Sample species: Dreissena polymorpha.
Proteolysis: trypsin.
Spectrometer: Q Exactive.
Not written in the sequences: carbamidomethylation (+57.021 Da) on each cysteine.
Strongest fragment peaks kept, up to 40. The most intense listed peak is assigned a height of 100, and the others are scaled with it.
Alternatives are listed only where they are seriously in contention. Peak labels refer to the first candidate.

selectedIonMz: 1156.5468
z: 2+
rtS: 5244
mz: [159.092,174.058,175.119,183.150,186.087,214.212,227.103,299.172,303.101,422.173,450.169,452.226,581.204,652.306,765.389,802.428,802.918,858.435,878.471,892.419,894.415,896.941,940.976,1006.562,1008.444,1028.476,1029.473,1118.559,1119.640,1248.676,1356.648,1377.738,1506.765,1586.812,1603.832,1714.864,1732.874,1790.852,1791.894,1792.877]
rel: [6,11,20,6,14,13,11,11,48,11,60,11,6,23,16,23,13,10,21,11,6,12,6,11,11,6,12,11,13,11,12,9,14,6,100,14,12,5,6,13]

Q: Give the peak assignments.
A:
- 175.119: y1
- 452.226: y3
- 652.306: y5
- 765.389: y6
- 878.471: y7
- 1006.562: y8
- 1119.640: y9
- 1248.676: y10
- 1377.738: y11
- 1506.765: y12
- 1603.832: y13
- 802.428: y13²⁺
- 174.058: b1
- 303.101: b2
- 450.169: b3
- 581.204: b4
- 1586.812: y13-NH3
- 1714.864: y14-NH3
- 422.173: a3
- 227.103: internal-PE

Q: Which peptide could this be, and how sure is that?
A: [Acetyl]-MEFMQPEEELKLIAEYNR 0.99

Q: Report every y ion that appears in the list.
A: y1, y3, y5, y6, y7, y8, y9, y10, y11, y12 and y13.

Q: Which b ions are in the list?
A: b1, b2, b3 and b4.

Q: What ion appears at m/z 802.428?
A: The m/z 802.428 peak is y13²⁺, meaning the last 13 residues (PEEELKLIAEYNR), charge 2+.

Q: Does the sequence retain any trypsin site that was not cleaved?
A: Missed after K11; count 1.